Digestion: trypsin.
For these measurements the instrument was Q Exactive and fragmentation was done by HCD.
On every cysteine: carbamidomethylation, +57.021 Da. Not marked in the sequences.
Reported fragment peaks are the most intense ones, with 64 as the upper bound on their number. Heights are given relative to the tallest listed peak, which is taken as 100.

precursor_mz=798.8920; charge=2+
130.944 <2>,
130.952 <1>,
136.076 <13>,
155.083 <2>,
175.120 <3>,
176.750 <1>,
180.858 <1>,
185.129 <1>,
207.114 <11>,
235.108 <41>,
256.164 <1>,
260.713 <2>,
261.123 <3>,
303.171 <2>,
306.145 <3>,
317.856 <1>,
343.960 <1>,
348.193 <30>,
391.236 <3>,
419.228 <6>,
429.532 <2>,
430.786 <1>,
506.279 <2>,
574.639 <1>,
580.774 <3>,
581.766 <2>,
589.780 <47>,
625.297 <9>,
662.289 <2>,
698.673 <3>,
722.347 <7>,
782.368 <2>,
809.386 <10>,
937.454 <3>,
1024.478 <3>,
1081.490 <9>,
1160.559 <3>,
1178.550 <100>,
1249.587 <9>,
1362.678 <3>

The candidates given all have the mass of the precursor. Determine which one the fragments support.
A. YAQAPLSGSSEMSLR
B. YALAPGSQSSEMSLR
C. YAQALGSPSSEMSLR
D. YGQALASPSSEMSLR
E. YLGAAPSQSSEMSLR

YALAPGSQSSEMSLR (B). How many b and y ions match? 6 for A, 14 for B, 6 for C, 4 for D and 6 for E.

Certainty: 99%
Identified fragments: 136.076 imm(Y) | 155.083 PG internal | 175.120 y1 | 185.129 AL internal | 207.114 a2 | 235.108 b2 | 256.164 ALA internal | 348.193 b3 | 391.236 a4 | 419.228 b4 | 506.279 y4 | 580.774 y11-H2O++ | 589.780 y11++ | 625.297 y12++ | 722.347 y6 | 809.386 y7 | 1024.478 y9 | 1081.490 y10 | 1178.550 y11 | 1249.587 y12 | 1362.678 y13